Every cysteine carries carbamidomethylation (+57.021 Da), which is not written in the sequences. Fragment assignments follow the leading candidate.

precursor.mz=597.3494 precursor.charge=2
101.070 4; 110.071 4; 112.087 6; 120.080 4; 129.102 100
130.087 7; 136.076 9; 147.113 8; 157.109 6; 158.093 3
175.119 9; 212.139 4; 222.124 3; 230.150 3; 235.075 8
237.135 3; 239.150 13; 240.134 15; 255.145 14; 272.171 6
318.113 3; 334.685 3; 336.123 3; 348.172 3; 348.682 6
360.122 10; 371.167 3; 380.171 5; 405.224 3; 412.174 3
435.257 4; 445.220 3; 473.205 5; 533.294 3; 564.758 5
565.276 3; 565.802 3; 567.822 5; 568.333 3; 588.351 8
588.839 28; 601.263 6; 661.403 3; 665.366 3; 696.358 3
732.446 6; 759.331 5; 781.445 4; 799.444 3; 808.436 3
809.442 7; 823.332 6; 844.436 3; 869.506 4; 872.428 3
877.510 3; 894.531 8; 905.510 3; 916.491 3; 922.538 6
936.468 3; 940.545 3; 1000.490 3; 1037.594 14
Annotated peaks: 588.839 (prec-NH3^2+) | 1037.594 (y9) | 255.145 (y2-NH3) | 175.119 (y1) | 136.076 (immonium Y) | 588.351 (prec-H2O^2+) | 894.531 (a8) | 809.442 (b7) | 732.446 (y6) | 348.682 (b6^2+) | 112.087 (immonium R-NH3) | 922.538 (b8) | 157.109 (y1-H2O) | 272.171 (y2) | 110.071 (immonium H) | 435.257 (y7^2+) | 781.445 (a7) | 869.506 (y7) | 661.403 (y5) | 696.358 (b6) | 940.545 (y8) | 533.294 (b5) | 158.093 (y1-NH3) | 237.135 (b2-NH3) | 905.510 (b8-NH3) | 405.224 (b7^2+)
Putative peptide: RPAHAYLLPR
Confidence in the match: 99%
Calculated mass: 1192.6829 Da
Bonds covered: 9 of 9
Measured neutral mass: 1192.684 Da

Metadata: Experimental condition: run type: standard. The method of fragmentation was HCD. Material: synthetic peptides.